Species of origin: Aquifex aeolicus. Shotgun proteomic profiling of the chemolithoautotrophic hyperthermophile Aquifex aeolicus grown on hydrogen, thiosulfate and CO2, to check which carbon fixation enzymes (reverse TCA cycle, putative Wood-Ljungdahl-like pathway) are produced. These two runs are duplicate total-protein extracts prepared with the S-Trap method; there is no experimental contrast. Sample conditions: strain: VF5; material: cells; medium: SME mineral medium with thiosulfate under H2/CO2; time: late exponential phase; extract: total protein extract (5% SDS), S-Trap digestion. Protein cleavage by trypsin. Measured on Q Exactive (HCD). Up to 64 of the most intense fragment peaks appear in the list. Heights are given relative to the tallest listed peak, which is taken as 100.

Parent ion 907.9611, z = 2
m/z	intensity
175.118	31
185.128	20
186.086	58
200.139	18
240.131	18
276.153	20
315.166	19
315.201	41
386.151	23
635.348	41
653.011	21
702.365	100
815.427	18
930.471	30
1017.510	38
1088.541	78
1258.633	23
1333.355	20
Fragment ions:
ion	m/z
y2 +EK	276.153
y6	702.365
y8 +DI	930.471
y9 +S	1017.510
y10 +A	1088.541
y12 +GL	1258.633
y16(2+)	815.427
b2 +AN	186.086
int LA	185.128
Peptide call: ANIGNSGLASDIPTEVEK (0.90)
Elemental formula: C76H127N21O30
Mass error: +1.0 ppm
Protein: Phosphomethylpyrimidine synthase (thiC, O67259)
Organism: Aquifex aeolicus
Measured neutral mass: 1813.908 Da
Order not fixed by the main ion series: A1-N2, I3-S6, G7-L8, D11-I12, P13-V16, E17-K18